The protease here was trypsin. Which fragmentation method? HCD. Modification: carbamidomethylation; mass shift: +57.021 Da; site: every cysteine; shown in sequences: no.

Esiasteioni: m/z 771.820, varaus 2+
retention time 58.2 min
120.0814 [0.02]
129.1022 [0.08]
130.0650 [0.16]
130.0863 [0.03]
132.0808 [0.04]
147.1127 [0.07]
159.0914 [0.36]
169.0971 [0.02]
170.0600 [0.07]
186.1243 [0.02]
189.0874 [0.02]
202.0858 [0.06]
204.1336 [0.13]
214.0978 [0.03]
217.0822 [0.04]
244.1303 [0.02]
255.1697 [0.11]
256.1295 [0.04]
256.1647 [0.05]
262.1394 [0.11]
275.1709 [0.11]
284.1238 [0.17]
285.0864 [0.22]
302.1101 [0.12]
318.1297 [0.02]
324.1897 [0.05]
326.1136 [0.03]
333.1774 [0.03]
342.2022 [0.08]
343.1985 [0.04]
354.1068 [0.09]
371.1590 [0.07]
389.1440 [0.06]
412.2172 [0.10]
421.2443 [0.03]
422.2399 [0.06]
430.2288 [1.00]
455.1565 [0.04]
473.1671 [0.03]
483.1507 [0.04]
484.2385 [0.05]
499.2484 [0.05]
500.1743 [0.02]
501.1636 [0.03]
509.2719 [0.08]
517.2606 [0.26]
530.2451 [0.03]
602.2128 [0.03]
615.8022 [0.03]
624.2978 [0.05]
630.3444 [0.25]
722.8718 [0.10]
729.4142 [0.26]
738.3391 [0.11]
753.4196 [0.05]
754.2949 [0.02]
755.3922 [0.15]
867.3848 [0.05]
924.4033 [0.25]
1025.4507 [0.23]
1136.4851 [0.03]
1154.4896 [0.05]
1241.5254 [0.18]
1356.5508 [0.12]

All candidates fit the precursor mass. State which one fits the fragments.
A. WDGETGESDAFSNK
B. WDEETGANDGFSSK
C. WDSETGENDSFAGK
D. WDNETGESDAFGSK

C.

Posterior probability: 99%
Fragment matches:
120.08	Imm-F
129.10	y1-H2O
130.09	y1-NH3
147.11	y1
159.09	Imm-W
186.12	y2-H2O
204.13	y2
275.17	y3
302.11	b2
318.13	internal SET
389.14	b3
422.24	y4
500.17	b4-H2O
509.27	y5
624.30	y6
738.34	y7
867.38	y8
924.40	y9
1025.45	y10
1136.49	y11-H2O
1154.49	y11
1241.53	y12
1356.55	y13